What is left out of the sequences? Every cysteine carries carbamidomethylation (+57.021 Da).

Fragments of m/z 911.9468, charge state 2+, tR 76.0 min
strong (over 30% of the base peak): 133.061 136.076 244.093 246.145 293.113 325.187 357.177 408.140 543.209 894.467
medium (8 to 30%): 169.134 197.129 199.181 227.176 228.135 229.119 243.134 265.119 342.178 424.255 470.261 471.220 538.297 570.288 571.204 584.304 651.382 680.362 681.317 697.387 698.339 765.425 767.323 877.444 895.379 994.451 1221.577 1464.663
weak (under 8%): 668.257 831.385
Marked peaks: {"133.061": "y1", "246.145": "y2", "293.113": "b2", "408.140": "b3", "571.204": "b4", "668.257": "b5", "767.323": "b6", "895.379": "b7", "994.451": "b8", "1221.577": "b10", "1464.663": "b12", "228.135": "y2-18", "229.119": "y2-17", "470.261": "y4-18", "584.304": "y5-18", "697.387": "y6-18", "265.119": "a2", "543.209": "a4", "169.134": "int. PV-28", "197.129": "int. PV", "199.181": "int. LL-28", "227.176": "int. LL", "243.134": "int. EL", "244.093": "int. NE", "325.187": "int. PVQ", "342.178": "int. QVN", "357.177": "int. LNE", "424.255": "int. PVQV", "471.220": "int. NLNE", "538.297": "int. PVQVN", "651.382": "int. PVQVNL", "136.076": "imm(Y)"}
What it could be: {"YEDYPVQVNLNELLN": "confident"}
Modified residues: none; Molecular formula: C82H123N19O28; Calculated monoisotopic mass: 1821.8785 Da; Intensity explained: 88%; Source protein: ZP domain-containing protein-like (LOC116286477, A0A6P8H8V9); Position in protein: 189-203; Termini: one end was not made by the enzyme

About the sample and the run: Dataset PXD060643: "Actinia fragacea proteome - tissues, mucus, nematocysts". The sample comes from Actinia fragacea. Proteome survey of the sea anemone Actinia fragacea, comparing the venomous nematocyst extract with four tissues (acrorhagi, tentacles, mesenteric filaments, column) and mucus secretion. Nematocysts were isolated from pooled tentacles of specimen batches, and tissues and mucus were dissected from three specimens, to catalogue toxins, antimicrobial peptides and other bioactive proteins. Conditions of this sample: extract: SDT buffer protein extract, trypsin digest. Digest: trypsin. The peptide ions were fragmented by HCD; the mass spectrometer was Q Exactive HF.